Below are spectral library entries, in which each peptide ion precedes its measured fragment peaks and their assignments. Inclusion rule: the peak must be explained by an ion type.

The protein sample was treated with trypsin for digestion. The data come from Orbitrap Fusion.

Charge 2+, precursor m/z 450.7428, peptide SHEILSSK
129.102/43 [y1-H2O], 130.086/26 [y1-NH3], 147.113/28 [y1], 173.128/3 [int(LS-CO)], 183.113/3 [int(LS-H2O)],
197.103/22 [a2], 199.180/3 [int(IL-CO)], 201.123/4 [int(LS)], 207.088/9 [b2-H2O], 215.139/17 [int(EI-CO)],
216.134/10 [y2-H2O], 225.098/100 [b2], 227.175/3 [int(IL)], 234.145/28 [y2], 239.114/3 [int(HE-CO)],
243.133/16 [int(EI)], 249.098/4 [int(HE-H2O)], 267.109/13 [int(HE)], 303.166/7 [y3-H2O], 321.176/36 [y3],
336.130/11 [b3-H2O], 338.206/4 [int(EIL-H2O)], 354.140/69 [b3], 356.217/4 [int(EIL)], 362.181/6 [int(HEI-H2O)],
380.192/8 [int(HEI)], 407.227/17 [y7++], 416.250/4 [y4-H2O], 434.260/18 [y4], 439.229/7 [a4],
467.224/24 [b4], 493.276/4 [int(HEIL)], 547.345/10 [y5], 552.312/2 [a5], 562.298/4 [b5-H2O],
580.307/6 [b5], 649.331/4 [b6-H2O], 658.376/10 [y6-H2O], 667.340/2 [b6], 676.387/19 [y6]
Assignment confidence: 0.99

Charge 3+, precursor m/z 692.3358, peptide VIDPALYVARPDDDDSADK
129.102/25 [y1-H2O], 130.086/19 [y1-NH3], 136.076/12 [Imm-Y], 141.102/15 [int(PA-CO)], 147.113/31 [y1],
169.097/26 [int(PA)], 185.092/8 [int(DP-CO)], 185.165/100 [a2], 213.087/13 [int(DP)], 213.160/22 [b2],
229.118/3 [int(ID)], 245.112/3 [y2-NH3], 262.139/31 [y2], 282.181/19 [int(PAL)], 284.124/41 [int(DPA)],
328.187/8 [b3], 333.176/10 [y3], 397.207/14 [int(IDPA)], 420.208/25 [y4], 445.244/9 [int(PALY)],
535.235/12 [y5], 650.263/7 [y6], 652.293/9 [y12++], 733.823/22 [y13++], 765.289/7 [y7],
790.364/23 [y14++], 825.882/19 [y15++], 874.409/63 [y16++], 931.922/17 [y17++], 959.360/6 [y9-H2O],
977.367/12 [y9], 1204.510/6 [y11], 1285.572/3 [y12-H2O], 1303.571/11 [y12], 1466.631/10 [y13]
Assignment confidence: 0.99

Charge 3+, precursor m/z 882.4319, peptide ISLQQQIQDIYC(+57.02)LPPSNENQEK
129.102/4 [y1-H2O], 133.043/7 [Imm-C(cam)], 136.076/21 [Imm-Y], 147.112/5 [y1], 201.123/6 [b2],
242.149/6 [int(LQ)], 244.092/11 [int(QD)], 296.197/5 [b3-H2O], 324.101/7 [int(YC(+57.02))], 357.176/7 [int(IQD)],
442.267/5 [b4], 473.217/7 [y8++], 473.716/9 [y8++ M+1], 485.235/5 [int(QIQD)], 521.743/51 [y9++],
525.229/5 [int(PPSNE)], 570.324/8 [b5], 680.373/5 [b6-H2O], 698.382/14 [b6], 761.341/4 [y6],
811.466/11 [b7], 848.376/9 [y7], 945.426/25 [y8], 1037.529/5 [b9-NH3], 1042.479/100 [y9],
1054.549/19 [b9], 1155.563/6 [y10], 1167.631/8 [b10], 1168.642/8 [b10 M+1]
Assignment confidence: 0.99